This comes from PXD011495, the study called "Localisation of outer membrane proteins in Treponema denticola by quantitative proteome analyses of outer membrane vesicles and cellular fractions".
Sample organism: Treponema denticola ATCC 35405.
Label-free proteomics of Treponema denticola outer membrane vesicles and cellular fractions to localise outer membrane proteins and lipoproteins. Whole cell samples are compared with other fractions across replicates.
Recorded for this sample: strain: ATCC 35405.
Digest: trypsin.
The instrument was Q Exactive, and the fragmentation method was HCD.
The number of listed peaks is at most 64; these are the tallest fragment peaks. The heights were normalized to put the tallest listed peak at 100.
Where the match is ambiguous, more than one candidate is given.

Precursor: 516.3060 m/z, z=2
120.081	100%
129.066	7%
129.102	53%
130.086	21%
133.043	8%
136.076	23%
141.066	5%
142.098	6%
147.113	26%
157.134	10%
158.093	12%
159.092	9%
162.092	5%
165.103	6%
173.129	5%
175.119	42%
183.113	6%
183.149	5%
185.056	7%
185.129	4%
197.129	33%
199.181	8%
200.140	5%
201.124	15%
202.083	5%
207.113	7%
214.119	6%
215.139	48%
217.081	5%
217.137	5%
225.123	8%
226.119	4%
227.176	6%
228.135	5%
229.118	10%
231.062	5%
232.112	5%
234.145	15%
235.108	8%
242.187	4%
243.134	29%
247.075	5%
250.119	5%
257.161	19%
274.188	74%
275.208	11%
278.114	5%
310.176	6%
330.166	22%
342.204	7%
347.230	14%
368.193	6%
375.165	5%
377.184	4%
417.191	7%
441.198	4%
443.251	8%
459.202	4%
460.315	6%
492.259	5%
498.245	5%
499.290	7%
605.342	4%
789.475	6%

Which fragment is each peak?
147.113: y(1); 234.145: y(2); 347.230: y(3); 460.315: y(4); 789.475: y(7); 243.134: b(2); 129.102: y(1)-H2O; 130.086: y(1)-NH3; 225.123: b(2)-H2O; 441.198: b(4)-H2O; 215.139: a(2); 330.166: int(TDI); 342.204: int(DII); 443.251: int(TDII)

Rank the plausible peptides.
LETDIILSK
Assignment confidence: 0.99

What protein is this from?
BNR domain protein (TDE_2709, Q73J67), residues 1076 to 1084.

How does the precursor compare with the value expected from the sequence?
Using the theoretical m/z of 516.3028, one obtains an error of +6.2 ppm.